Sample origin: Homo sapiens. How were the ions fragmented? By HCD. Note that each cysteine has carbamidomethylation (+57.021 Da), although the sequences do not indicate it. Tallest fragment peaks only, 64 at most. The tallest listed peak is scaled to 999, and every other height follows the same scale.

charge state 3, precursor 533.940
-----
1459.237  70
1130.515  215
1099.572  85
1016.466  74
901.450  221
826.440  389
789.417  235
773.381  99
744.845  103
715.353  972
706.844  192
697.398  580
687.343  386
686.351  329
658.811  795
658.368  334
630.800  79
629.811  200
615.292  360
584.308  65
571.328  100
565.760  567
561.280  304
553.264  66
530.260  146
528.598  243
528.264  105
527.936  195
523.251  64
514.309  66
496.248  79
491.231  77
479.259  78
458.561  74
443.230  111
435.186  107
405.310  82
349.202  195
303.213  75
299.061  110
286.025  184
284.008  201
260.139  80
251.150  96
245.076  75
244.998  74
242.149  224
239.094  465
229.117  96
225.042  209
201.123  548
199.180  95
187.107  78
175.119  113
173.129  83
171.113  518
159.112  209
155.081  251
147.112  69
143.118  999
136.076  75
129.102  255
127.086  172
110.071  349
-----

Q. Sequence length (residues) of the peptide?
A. It contains 15 residues.

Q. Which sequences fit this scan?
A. AVLSVNDQDSGPNRK - secure

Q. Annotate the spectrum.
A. int. GP-CO = 127.086 | y1-H2O+ = 129.102 | a2+ = 143.118 | y1+ = 147.112 | int. GP = 155.081 | int. SV-CO = 159.112 | b2+ = 171.113 | int. LS-CO = 173.129 | int. SV = 187.107 | int. LS = 201.123 | y2+ = 303.213 | y4+ = 514.309 | p-H2O+++ = 527.936 | p-NH3+++ = 528.264 | y10++ = 565.760 | y5+ = 571.328 | y11++ = 615.292 | y6+ = 658.368 | y12++ = 658.811 | y13-NH3++ = 706.844 | y13++ = 715.353 | y7+ = 773.381 | y8+ = 901.450 | y9+ = 1016.466 | y10+ = 1130.515

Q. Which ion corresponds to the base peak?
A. The signal at m/z 143.118 corresponds to a2+, namely the first 2 residues (AV), charge 1+, minus CO.

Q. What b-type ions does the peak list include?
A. b2.

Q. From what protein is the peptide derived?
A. Protocadherin alpha-C2 (PCDHAC2, Q9Y5I4), residues 385 to 399.

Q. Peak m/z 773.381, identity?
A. What appears at m/z 773.381 is y7+, namely the last 7 residues (DSGPNRK), charge 1+.